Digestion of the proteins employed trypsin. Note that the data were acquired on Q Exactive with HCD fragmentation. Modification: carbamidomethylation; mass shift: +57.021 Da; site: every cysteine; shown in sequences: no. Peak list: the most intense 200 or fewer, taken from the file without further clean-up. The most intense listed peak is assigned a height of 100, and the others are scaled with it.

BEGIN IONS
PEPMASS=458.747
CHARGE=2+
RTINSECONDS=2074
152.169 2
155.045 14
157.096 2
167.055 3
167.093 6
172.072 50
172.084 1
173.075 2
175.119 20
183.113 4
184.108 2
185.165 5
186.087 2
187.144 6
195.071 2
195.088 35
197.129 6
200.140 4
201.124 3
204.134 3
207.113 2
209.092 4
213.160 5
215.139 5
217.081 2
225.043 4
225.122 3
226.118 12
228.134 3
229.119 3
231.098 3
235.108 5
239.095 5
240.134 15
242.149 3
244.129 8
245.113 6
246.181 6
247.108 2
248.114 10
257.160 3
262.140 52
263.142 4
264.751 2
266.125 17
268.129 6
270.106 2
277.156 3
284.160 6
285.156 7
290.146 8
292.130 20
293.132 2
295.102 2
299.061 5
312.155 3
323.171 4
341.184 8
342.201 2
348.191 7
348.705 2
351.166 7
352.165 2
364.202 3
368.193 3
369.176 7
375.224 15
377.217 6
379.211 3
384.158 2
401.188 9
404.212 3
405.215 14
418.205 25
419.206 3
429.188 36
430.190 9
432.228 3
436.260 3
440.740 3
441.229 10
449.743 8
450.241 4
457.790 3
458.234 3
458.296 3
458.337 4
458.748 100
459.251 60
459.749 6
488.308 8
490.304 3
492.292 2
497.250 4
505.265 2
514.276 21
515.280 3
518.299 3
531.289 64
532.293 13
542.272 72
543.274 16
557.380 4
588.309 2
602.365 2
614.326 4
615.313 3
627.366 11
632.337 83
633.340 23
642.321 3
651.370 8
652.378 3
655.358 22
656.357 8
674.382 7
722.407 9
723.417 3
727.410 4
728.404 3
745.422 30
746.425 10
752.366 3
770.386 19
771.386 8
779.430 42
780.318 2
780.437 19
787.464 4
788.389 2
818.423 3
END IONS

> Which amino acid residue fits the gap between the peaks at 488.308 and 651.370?
gap=163.062; residue=tyrosine (Y); residue mass=163.063

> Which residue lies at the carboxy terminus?
Lysine, written K.

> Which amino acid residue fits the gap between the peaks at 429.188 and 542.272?
Measured gap 113.084 versus residue mass 113.084: a match to leucine or isoleucine (L/I).

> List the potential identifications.
HGAYLLDK (0.95)

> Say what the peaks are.
y2 +DK	262.14
y3 +L	375.22
y4 +L	488.31
y5 +Y	651.37
y6 +A	722.41
y7 +G	779.43
b2 +HG	195.09
b3 +A	266.13
b4 +Y	429.19
b5 +L	542.27
b6 +L	655.36
b7 +D	770.39
y2-H2O	244.13
y2-NH3	245.11
b3-H2O	248.11
b7-H2O	752.37
a2	167.09
a5	514.28
a6	627.37
p-H2O++	449.74
p++	458.75
int. GAY	292.13
int. LLD	342.20
int. AYL	348.19
int. GAYL	405.22
int. YLLD	505.27
y2 isotope	263.14
int. GAY isotope	293.13
b4 isotope	430.19
p-H2O++ isotope	450.24
p++ isotope	459.25
p++ 2nd isotope	459.75
a5 isotope	515.28
b5 isotope	543.27
y5 isotope	652.38
b6 isotope	656.36
b7 isotope	771.39
y7 isotope	780.44
Likely also present: GNLTLQDR (2+, m/z 458.75): b2 172.07, y1 175.12, b3 285.16, y2 290.15, y3 418.21, y4 531.29, y5 632.34, y6 745.42